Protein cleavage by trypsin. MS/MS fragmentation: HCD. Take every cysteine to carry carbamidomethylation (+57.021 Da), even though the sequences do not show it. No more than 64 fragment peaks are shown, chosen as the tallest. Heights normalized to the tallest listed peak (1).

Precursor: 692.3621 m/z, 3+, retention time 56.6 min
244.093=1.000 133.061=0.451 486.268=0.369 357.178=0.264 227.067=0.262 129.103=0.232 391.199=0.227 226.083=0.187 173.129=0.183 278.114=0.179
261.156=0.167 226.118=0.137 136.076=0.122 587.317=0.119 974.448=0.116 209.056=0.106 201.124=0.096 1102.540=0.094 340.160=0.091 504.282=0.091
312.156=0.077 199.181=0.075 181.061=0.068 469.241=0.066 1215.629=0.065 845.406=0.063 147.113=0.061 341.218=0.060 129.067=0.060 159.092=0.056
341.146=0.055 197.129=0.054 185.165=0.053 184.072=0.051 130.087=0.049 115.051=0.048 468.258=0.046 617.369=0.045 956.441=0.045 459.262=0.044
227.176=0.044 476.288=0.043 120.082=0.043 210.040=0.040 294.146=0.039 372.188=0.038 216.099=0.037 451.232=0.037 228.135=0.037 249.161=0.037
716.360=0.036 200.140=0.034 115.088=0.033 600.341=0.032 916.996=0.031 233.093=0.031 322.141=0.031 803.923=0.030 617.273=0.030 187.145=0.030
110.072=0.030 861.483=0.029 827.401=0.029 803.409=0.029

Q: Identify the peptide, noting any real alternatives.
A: DQLIYNLLKEEQ[Deamidated]TPQNK
Probability: 0.99
Could also be: none close

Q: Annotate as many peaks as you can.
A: y(1) at 147.113, y(2) at 261.156, y(4) at 486.268, y(5) at 587.317, y(6) at 716.360, y(7) at 845.406, y(8) at 974.448, y(9) at 1102.540, y(10) at 1215.629, y(13)++ at 803.409, b(2) at 244.093, b(3) at 357.178, y(1)-H2O at 129.103, y(1)-NH3 at 130.087, y(3)-NH3 at 372.188, y(4)-H2O at 468.258, y(4)-NH3 at 469.241, y(8)-H2O at 956.441, b(2)-H2O at 226.083, b(2)-NH3 at 227.067, a(2) at 216.099, internal LI-CO at 199.181, internal NL-CO at 200.140, internal PQ at 226.118, internal LI at 227.176, internal NL at 228.135, internal YN at 278.114, internal PQN at 340.160, internal NLL at 341.218, internal IYN at 391.199, internal LIYN at 504.282, immonium Y at 136.076

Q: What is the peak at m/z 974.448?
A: Peak m/z 974.448 -> y(8): the last 8 residues (EEQTPQNK), charge 1+.

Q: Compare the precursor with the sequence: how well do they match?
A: The error is +3.0 ppm relative to the theoretical m/z of 692.3600.

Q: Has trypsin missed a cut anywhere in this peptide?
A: Missed cleavage count: 1; located after K9.

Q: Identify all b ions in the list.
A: b2 and b3.